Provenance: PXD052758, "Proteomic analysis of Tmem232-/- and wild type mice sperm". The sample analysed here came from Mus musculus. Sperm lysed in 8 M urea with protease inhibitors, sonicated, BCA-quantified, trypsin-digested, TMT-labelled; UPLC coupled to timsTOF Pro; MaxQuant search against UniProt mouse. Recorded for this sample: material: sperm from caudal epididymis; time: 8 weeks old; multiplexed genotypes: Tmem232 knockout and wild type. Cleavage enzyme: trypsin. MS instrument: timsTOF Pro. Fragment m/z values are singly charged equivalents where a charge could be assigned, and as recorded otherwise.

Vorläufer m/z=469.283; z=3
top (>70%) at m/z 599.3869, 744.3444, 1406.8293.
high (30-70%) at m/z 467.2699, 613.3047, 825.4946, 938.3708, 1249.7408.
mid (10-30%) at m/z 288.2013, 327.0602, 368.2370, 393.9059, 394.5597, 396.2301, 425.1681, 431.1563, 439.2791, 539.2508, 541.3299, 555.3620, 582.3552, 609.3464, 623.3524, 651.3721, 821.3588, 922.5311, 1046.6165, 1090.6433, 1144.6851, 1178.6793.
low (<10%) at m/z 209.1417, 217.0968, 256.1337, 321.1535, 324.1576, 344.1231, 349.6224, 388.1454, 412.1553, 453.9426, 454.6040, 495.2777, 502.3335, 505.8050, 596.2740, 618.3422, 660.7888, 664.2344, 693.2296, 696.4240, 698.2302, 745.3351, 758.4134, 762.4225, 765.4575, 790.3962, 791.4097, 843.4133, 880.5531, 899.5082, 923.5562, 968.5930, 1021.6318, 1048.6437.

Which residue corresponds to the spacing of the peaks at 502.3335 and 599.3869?
The peaks are 97.0534 apart, matching proline (P) with residue mass 97.0528.

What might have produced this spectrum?
1) RAPAAPSRPTIIR 99%

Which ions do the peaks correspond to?
288.2013 y2 | 368.2370 a4 | 396.2301 b4 | 467.2699 b5 | 502.3335 y4 | 505.8050 y9++ | 541.3299 y10++ | 582.3552 y5-NH3 | 599.3869 y5 | 825.4946 y7-NH3 | 922.5311 y8-NH3 | 1178.6793 y11 | 1249.7408 y12

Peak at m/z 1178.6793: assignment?
The peak at m/z 1178.6793 belongs to y11, i.e. the last 11 residues (PAAPSRPTIIR), charge 1+.

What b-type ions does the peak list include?
b4 and b5.

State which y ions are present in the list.
y2, y4, y5, y9, y10, y11 and y12.

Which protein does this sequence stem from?
Dynamin-2 (Dnm2, P39054), residues 850 to 862.